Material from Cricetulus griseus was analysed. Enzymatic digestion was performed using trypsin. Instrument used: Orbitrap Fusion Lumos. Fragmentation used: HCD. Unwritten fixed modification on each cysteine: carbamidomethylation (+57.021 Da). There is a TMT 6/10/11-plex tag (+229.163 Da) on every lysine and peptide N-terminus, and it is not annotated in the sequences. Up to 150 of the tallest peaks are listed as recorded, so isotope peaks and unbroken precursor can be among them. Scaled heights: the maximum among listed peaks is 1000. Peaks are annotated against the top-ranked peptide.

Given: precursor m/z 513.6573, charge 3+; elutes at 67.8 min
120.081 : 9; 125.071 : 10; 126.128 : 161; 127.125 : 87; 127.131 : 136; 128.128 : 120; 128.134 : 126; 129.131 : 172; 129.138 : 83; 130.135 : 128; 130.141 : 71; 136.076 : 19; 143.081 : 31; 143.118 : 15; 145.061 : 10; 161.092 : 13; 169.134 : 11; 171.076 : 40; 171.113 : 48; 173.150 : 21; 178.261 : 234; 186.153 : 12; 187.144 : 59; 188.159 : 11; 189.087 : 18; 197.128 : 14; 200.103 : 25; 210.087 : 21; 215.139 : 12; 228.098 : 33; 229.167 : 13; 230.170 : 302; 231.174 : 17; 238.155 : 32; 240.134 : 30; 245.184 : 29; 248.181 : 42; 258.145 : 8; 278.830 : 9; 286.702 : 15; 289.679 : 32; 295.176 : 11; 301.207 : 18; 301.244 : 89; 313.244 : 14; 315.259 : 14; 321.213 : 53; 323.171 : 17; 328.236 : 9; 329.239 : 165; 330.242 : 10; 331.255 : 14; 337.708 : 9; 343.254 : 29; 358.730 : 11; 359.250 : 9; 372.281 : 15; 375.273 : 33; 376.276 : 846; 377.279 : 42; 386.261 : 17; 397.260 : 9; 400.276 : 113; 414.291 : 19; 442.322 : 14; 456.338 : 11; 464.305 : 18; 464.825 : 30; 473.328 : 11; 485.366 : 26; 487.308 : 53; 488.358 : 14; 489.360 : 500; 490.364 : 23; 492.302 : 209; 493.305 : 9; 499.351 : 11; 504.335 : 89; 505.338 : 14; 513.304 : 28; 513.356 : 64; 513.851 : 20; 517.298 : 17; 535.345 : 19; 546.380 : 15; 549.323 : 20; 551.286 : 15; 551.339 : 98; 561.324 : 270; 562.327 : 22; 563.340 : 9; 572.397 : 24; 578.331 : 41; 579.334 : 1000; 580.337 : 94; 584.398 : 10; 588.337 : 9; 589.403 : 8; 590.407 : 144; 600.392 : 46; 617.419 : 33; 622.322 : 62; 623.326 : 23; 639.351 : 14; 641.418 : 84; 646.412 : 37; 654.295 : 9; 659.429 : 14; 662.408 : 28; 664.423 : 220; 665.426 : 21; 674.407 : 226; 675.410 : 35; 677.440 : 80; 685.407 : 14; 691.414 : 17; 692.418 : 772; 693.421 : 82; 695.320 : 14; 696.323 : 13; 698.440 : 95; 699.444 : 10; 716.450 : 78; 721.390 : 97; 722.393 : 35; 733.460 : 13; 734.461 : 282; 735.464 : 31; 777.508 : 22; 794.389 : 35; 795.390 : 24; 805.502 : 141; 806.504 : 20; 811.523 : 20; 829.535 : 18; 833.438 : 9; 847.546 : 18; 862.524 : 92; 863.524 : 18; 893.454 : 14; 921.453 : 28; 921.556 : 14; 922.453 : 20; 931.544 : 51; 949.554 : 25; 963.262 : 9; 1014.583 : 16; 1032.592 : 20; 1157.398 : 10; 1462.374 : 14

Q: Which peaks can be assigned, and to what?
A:
579.334 → b(3)
376.276 → y(1)
692.418 → b(4)
489.360 → y(2)
230.170 → tag ion
734.461 → y(5)
561.324 → b(3)-H2O
674.407 → b(4)-H2O
664.423 → a(4)
492.302 → b(2)
129.131 → reporter
329.239 → b(1)
126.128 → reporter
590.407 → y(3)
805.502 → b(5)
127.131 → reporter
130.135 → reporter
128.134 → reporter
128.128 → reporter
551.339 → a(3)
580.337 → b(3) isotope
862.524 → b(6)
301.244 → a(1)
127.125 → reporter
129.138 → reporter
693.421 → b(4) isotope
677.440 → y(4)
716.450 → y(5)-H2O
130.141 → reporter
187.144 → internal TL-CO
931.544 → b(7)-H2O
171.113 → internal LG
377.279 → y(1) isotope
171.076 → internal ST-H2O
675.410 → b(4)-H2O isotope
735.464 → y(5) isotope
240.134 → internal LGS-H2O
245.184 → y(2)++
949.554 → b(7)
572.397 → y(3)-H2O
490.364 → y(2) isotope
562.327 → b(3)-H2O isotope
777.508 → a(5)
665.426 → a(4) isotope
1032.592 → b(8)-H2O
806.504 → b(5) isotope
136.076 → imm(Y)
829.535 → y(6)-H2O
464.305 → a(2)
189.087 → internal ST
847.546 → y(6)
863.524 → b(6) isotope
231.174 → tag ion isotope
286.702 → y(3)-H2O++
143.118 → internal LG-CO
921.556 → a(7)
659.429 → y(4)-H2O
197.128 → internal TL-H2O
161.092 → internal ST-CO
215.139 → internal TL
358.730 → y(5)-H2O++
330.242 → b(1) isotope
145.061 → internal GS
493.305 → b(2) isotope
359.250 → y(1)-NH3
258.145 → internal LGS

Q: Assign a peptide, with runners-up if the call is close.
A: VYSILGSTLK (confidence 99%)

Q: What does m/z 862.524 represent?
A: m/z 862.524 is identified as b(6), representing the first 6 residues (VYSILG), charge 1+.

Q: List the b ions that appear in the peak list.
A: b1, b2, b3, b4, b5, b6 and b7.

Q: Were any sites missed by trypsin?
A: Count: 0.

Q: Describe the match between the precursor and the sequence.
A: A theoretical m/z of 513.6568 puts the error at +1.0 ppm.